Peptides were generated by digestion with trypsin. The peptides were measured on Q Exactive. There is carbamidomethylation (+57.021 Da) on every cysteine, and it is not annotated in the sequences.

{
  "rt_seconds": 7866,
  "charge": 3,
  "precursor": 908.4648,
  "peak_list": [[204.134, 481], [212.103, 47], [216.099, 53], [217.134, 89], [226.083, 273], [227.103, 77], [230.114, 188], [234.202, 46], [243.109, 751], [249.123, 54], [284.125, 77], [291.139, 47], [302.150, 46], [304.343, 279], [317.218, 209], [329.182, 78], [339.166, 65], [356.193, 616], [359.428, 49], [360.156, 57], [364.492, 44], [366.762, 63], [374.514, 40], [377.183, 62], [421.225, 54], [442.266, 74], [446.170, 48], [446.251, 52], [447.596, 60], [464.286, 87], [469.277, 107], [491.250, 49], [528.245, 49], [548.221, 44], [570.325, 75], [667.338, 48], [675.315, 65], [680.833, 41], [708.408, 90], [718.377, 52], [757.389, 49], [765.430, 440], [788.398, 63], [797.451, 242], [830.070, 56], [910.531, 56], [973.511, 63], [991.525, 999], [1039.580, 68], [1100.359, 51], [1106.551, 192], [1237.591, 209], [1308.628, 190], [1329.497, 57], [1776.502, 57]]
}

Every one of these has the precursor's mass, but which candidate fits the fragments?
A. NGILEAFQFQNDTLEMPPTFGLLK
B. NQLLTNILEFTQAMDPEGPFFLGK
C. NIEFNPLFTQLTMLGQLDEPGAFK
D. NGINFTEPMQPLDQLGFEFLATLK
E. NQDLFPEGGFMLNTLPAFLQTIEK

Option B: NQLLTNILEFTQAMDPEGPFFLGK. A count of matched b and y ions gives 1 for A, 16 for B, 0 for C, 0 for D and 1 for E.

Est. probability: 99%
Fragment annotation: 204.134 = y2, 317.218 = y3, 464.286 = y4, 708.408 = y6, 765.430 = y7, 991.525 = y9, 1106.551 = y10, 1237.591 = y11, 1308.628 = y12, 243.109 = b2, 356.193 = b3, 469.277 = b4, 570.325 = b5, 797.451 = b7, 910.531 = b8, 1039.580 = b9, 973.511 = y9-H2O, 226.083 = b2-NH3, 339.166 = b3-NH3, 667.338 = b6-NH3, 212.103 = int TQ-H2O, 216.099 = int TN, 227.103 = int PE, 230.114 = int TQ, 249.123 = int FT, 284.125 = int PEG, 302.150 = int GPF, 329.182 = int LTN, 377.183 = int FTQ, 442.266 = int LLTN, 446.170 = int QAMD, 491.250 = int LEFT, 528.245 = int PEGPF, 675.315 = int PEGPFF